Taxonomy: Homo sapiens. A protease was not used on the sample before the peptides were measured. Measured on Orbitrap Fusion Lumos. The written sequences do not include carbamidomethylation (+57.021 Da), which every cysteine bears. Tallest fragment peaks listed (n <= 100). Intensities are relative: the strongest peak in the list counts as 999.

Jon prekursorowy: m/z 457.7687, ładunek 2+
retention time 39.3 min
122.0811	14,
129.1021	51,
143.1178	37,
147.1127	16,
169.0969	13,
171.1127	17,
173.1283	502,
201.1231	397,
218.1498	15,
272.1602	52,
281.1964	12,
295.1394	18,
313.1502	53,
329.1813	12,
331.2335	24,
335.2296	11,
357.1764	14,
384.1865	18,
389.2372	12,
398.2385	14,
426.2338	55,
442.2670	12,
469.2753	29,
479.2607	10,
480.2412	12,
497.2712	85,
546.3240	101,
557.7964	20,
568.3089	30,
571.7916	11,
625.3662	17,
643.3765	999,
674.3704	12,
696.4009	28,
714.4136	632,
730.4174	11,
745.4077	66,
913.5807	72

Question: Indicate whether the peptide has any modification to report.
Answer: No, none.

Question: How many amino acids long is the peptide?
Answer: Peptide length = 9 residues.

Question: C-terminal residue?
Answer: Lysine, i.e. K.

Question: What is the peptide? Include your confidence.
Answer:
1) SLAPSQLAK - 99%

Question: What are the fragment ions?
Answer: 129.1021 -> y1-H2O, 147.1127 -> y1, 169.0969 -> AP internal, 173.1283 -> a2, 201.1231 -> b2, 218.1498 -> y2, 272.1602 -> b3, 295.1394 -> PSQ-H2O internal, 313.1502 -> PSQ internal, 329.1813 -> SQL internal, 331.2335 -> y3, 384.1865 -> APSQ internal, 426.2338 -> PSQL internal, 442.2670 -> y4-NH3, 497.2712 -> PSQLA internal, 546.3240 -> y5, 625.3662 -> y6-H2O, 643.3765 -> y6, 696.4009 -> y7-H2O, 714.4136 -> y7

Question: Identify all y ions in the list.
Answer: y1, y2, y3, y5, y6 and y7.